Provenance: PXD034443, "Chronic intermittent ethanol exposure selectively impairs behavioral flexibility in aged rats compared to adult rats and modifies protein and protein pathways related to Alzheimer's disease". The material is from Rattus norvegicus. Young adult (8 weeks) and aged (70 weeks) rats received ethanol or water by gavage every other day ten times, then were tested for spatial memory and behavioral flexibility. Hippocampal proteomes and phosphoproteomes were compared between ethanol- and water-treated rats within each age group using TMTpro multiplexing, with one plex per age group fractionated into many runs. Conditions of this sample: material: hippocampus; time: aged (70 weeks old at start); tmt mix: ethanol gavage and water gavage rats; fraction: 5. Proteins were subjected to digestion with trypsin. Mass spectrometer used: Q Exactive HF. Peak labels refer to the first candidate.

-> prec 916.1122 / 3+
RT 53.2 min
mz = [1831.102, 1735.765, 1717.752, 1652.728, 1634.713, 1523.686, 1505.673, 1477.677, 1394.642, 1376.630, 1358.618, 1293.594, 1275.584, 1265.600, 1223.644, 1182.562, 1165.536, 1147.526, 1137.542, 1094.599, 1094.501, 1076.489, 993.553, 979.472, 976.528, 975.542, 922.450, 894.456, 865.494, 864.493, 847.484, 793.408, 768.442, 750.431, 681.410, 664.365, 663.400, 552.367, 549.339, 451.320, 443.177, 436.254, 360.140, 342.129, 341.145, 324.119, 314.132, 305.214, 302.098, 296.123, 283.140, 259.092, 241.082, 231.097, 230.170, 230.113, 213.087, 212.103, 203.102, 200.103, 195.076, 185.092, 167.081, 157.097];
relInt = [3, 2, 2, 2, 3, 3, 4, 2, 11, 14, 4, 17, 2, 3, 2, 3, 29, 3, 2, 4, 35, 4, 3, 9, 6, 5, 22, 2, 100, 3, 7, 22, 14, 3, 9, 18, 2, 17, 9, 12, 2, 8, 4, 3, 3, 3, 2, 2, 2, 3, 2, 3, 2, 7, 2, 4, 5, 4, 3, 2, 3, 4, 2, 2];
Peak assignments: y1 +K(tmtpro) (451.32), y2 +T (552.37), y3 +E (681.41), y4 +S (768.44), y5 +P (865.49), y6 +Q (993.55), y7 +T (1094.60), y8 +E (1223.64), b1 +(tmtpro)-M (436.25), b2 +L (549.34), b3 +D (664.37), b4 +E (793.41), b5 +E (922.45), b6 +G (979.47), b7 +D (1094.50), b8 +A (1165.54), b9 +Q (1293.59), b10 +T (1394.64), b11 +E (1523.69), b12 +E (1652.73), y3-H2O (663.40), y4-H2O (750.43), y5-H2O (847.48), y6-H2O (975.54), y6-NH3 (976.53), b7-H2O (1076.49), b8-H2O (1147.53), b9-H2O (1275.58), b10-H2O (1376.63), b11-H2O (1505.67), b12-H2O (1634.71), b13-H2O (1735.77), a5 (894.46), a8 (1137.54), a9 (1265.60), internal-PS-CO (157.10), internal-PS-H2O (167.08), internal-PS (185.09), internal-AQ (200.10), internal-TE-CO (203.10), internal-QT-H2O (212.10), internal-TE-H2O (213.09), internal-QT (230.11), internal-TE (231.10), internal-EE-H2O (241.08), internal-EE (259.09), internal-PSE-H2O (296.12), internal-EGD (302.10), internal-PSE (314.13), internal-TEE-H2O (342.13), internal-TEE (360.14), tag ion (305.21)
Candidates:
1) (tmtpro)-MLDEEGDAQTEETQPSETK(tmtpro) [99%]
Mass error: -0.0 ppm | Share of listed intensity explained: 94% | Cleavages seen: 18 of 18 | Protein's organism: Rattus norvegicus | Measured neutral mass: 2745.315 Da | Cleavage: one end was not made by the enzyme | Stretches of unproven order: none